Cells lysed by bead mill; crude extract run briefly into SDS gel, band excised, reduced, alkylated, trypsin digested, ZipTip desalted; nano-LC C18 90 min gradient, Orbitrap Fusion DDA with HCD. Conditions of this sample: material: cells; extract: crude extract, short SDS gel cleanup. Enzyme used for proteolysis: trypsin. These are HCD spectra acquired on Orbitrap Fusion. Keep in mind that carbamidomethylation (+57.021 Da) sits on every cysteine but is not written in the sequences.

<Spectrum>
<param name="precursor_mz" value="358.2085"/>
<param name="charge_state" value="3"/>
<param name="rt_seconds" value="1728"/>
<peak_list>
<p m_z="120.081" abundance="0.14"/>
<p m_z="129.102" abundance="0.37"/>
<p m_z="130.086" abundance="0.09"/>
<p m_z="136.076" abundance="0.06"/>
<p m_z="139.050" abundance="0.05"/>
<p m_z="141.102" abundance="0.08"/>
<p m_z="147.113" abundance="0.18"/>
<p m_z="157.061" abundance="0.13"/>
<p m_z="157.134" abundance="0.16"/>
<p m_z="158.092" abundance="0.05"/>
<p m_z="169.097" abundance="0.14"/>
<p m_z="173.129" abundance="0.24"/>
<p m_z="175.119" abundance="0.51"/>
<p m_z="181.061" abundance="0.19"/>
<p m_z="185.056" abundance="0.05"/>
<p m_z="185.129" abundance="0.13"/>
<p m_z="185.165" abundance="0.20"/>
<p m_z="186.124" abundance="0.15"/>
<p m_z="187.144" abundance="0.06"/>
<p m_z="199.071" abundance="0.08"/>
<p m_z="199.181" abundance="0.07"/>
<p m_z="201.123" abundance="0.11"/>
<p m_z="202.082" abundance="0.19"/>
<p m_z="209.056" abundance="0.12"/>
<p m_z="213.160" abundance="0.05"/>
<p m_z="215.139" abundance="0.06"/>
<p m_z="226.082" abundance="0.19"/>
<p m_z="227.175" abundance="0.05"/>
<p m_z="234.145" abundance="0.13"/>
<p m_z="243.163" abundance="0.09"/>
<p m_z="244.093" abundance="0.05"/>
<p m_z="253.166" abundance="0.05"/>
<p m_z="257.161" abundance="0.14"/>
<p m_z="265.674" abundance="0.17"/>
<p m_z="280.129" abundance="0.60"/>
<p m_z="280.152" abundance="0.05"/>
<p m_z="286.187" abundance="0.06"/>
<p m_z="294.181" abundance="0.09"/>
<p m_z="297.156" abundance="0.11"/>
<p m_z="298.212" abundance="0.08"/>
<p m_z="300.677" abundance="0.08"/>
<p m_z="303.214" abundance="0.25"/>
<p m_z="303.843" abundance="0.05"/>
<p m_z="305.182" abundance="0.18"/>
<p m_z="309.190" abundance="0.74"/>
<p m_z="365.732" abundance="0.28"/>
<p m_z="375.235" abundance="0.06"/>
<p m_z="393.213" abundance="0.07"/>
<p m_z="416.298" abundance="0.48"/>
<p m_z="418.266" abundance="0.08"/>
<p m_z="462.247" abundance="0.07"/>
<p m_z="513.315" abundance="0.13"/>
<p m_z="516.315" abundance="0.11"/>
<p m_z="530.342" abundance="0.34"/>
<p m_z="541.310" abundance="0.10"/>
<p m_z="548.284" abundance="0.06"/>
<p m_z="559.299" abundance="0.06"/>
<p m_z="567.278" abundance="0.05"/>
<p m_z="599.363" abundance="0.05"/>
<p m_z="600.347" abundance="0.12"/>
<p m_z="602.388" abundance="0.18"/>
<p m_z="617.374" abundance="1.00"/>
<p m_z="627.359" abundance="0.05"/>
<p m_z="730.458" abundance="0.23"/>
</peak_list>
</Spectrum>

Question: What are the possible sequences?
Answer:
- ENVLSNLKR	0.99

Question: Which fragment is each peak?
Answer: 158.092 y1-NH3, 173.129 int. LS-CO, 175.119 y1, 185.165 int. VL-CO, 201.123 int. LS, 202.082 int. SN, 213.160 int. VL, 226.082 b2-H2O, 244.093 b2, 257.161 y4-NH3++, 265.674 y4++, 286.187 y2-NH3, 300.677 y5-NH3++, 303.214 y2, 309.190 y5++, 365.732 y6++, 416.298 y3, 513.315 y4-NH3, 530.342 y4, 599.363 y5-H2O, 600.347 y5-NH3, 617.374 y5, 730.458 y6
Further peaks fit a co-eluting peptide: IALIASK/2 at m/z 358.24, with 147.113 y1, 185.129 b2, 234.145 y2, 298.212 b3, 305.182 y3, 418.266 y4, 602.388 y6